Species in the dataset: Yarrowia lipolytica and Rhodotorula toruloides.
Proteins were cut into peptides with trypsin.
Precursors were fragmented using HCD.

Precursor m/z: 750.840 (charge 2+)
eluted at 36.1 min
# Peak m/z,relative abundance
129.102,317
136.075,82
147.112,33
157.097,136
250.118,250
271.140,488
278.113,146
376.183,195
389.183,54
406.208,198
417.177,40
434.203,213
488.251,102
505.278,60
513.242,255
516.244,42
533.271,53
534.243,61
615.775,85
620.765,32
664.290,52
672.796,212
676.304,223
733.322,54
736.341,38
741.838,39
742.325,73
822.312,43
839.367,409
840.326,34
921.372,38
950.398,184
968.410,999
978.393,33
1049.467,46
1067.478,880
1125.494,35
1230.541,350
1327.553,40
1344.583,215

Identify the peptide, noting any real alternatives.
GVNYVEYYHGGDK
Estimated probability: 99%

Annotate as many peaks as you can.
147.112 is y1 | 376.183 is y4 | 513.242 is y5 | 676.304 is y6 | 839.367 is y7 | 968.410 is y8 | 1067.478 is y9 | 534.243 is y9^2 | 1230.541 is y10 | 615.775 is y10^2 | 1344.583 is y11 | 672.796 is y11^2 | 157.097 is b2 | 271.140 is b3 | 434.203 is b4 | 533.271 is b5 | 1125.494 is b9 | 950.398 is y8-H2O | 1049.467 is y9-H2O | 1327.553 is y11-NH3 | 417.177 is b4-NH3 | 516.244 is b5-NH3 | 129.102 is a2 | 406.208 is a4 | 505.278 is a5 | 741.838 is prec-H2O^2 | 742.325 is prec-NH3^2 | 250.118 is internal NY-CO | 278.113 is internal NY | 136.075 is imm Y